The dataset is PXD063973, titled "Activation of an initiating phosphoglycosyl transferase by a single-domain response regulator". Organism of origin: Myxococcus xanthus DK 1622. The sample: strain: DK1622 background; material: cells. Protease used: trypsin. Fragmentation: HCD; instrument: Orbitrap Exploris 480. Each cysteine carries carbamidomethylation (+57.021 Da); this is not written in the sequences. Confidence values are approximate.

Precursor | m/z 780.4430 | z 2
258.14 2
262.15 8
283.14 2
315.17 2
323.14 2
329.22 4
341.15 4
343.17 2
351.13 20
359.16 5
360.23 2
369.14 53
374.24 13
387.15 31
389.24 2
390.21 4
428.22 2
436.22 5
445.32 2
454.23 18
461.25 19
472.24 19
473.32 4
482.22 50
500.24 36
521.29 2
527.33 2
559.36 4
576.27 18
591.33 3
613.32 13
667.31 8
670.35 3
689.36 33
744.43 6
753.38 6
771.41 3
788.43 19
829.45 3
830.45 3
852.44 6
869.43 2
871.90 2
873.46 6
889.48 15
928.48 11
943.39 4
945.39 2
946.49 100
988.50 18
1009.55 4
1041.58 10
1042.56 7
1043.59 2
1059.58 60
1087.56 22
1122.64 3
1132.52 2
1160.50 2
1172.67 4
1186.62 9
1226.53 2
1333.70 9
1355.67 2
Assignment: LLFVVDEGQGLIEK [probable, 90%]
Molecular formula: C72H118N16O22
Precursor mass error: +6.9 ppm
Bonds covered: 7 of 13
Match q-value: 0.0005
From protein: Cupin domain protein (MXAN_3503, Q1D6M6)
Position in protein: 55-68
Taxon: Myxococcus xanthus
Observed mass: 1558.871 Da
Fragment assignments: y10 at 1087.56, y9 at 988.50, b3 at 374.24, y11 at 1186.62, y12 at 1333.70, y7 at 744.43, b8 at 873.46, b4 at 473.32, a4 at 445.32, y3 at 389.24, y2-H2O at 258.14